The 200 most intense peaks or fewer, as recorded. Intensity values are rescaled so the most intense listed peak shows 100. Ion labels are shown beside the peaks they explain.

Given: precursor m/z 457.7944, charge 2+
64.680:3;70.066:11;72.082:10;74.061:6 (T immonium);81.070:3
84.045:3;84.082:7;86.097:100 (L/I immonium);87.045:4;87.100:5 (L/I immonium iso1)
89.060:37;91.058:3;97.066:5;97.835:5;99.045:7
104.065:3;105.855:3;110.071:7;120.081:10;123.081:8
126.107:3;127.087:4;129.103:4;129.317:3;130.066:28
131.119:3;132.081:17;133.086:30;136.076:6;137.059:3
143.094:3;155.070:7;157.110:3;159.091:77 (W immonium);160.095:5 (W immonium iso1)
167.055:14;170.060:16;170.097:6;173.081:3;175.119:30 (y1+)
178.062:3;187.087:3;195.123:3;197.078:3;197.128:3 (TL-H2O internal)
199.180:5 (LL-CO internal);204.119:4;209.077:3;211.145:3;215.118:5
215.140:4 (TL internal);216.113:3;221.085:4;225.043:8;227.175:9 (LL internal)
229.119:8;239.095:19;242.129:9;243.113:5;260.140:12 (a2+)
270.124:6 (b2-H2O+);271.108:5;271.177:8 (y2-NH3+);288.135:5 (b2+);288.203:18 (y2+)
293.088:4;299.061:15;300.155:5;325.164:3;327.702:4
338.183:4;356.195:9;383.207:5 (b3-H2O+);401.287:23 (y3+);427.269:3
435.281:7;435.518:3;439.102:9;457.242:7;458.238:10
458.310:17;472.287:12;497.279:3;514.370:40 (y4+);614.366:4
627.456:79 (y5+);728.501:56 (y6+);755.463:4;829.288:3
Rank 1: WTLLILR, near certain
Mods: none
Formula: C45H75N11O9
Theoretical neutral mass: 913.5749 Da
Matched intensity: 50%
Bond coverage: 6 of 6
Measured neutral mass: 913.574 Da
Residues whose order the peaks leave open: none

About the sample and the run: Sample organism: Pseudomonas aeruginosa BWHPSA046. Sample conditions: strain: PAO1; material: total cell lysate; extract: streptavidin enrichment of desthiobiotin-clicked proteins. Digestion protease: trypsin. The spectra were recorded on Q Exactive Plus. Peaks come from MaxQuant's processed lists, in which most multiply charged fragments are given as 1+.